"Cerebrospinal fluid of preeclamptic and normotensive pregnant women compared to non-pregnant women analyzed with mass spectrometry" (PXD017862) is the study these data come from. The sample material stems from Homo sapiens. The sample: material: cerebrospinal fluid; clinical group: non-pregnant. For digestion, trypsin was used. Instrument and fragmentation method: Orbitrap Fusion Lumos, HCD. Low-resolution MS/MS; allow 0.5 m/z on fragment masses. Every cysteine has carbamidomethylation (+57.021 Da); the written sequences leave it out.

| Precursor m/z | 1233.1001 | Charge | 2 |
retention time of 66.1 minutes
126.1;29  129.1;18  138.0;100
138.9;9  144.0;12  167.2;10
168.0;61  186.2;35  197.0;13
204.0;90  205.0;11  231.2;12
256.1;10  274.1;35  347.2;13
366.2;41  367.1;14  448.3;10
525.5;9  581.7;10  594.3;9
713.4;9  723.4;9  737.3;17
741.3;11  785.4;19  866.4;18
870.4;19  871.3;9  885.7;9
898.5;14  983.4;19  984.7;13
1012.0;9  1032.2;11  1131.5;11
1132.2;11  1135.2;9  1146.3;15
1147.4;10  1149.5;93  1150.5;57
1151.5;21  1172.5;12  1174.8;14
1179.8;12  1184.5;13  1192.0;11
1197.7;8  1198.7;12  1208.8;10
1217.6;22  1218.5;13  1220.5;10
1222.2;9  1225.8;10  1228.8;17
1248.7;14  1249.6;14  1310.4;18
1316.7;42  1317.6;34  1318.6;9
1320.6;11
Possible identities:
1) KAFCSFQ(+0.98)IYAVPWQ(+0.98)GTMTLSK 0.99
PTMs: deamidation on Q7 and deamidation on Q14
Calculated monoisotopic mass: 2464.1807 Da
Mass error: +2.0 ppm
Bonds covered: 9 of 20
Source protein: Cystatin-C (CST3, P01034)
Location: 120-140
Taxon: Homo sapiens
Stretches of unproven order: K1-S5, Y9-A10, P12-W13, G15-M17, T18-K21
Fragment ions: y10 = 1149.5, y10 isotope = 1150.5, b11 = 1316.7, b11 isotope = 1317.6, b10 = 1217.6, b8 = 983.4, b7 = 870.4, y8 = 866.4, y1-18 = 129.1, y7 = 737.3, y11 = 1248.7, y11 isotope = 1249.6, b10 isotope = 1218.5, y3 or b3 = 347.2, b6 = 741.3, y10-18 = 1131.5, y4 = 448.3, b6-18 = 723.4, b7 isotope = 871.3, b5 = 594.3